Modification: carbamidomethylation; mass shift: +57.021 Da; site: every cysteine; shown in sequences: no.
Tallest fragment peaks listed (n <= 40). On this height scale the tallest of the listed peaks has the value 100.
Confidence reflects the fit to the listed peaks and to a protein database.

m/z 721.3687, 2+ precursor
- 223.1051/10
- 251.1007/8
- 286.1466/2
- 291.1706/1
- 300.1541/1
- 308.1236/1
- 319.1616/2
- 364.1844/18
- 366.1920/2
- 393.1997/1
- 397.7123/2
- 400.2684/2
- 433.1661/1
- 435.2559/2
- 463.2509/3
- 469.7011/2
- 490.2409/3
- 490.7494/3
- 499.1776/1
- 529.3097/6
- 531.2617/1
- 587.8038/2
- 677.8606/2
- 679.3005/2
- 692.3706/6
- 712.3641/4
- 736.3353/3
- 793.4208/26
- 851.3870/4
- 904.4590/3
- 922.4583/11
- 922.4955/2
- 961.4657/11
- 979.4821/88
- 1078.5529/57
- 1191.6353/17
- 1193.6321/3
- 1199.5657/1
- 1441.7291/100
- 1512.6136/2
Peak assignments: 223.11 [a2] | 251.10 [b2] | 364.18 [b3] | 400.27 [y3] | 435.26 [a4] | 463.25 [b4] | 490.24 [y8^2] | 529.31 [y4] | 531.26 [y9-17^2] | 587.80 [y10-17^2] | 677.86 [y11^2] | 692.37 [y5] | 712.36 [precursor-18^2] | 793.42 [y6] | 904.46 [y7-18] | 922.46 [y7] | 961.47 [y8-18] | 979.48 [y8] | 1078.55 [y9] | 1191.64 [y10] | 1441.73 [precursor]
Sequence: SYLVGETYERPK
Match confidence: 99%
Modified residues: none
Bonds covered: 9 of 11
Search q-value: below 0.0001
Neutral mass: 1440.723 Da
Order not shown by the fragments: R10-K12

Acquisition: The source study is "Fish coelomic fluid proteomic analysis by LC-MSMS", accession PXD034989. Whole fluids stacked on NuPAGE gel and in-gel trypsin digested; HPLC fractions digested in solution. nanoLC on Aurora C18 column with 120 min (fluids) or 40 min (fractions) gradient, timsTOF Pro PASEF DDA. Cleavage enzyme: trypsin. Analysis was carried out on timsTOF Pro.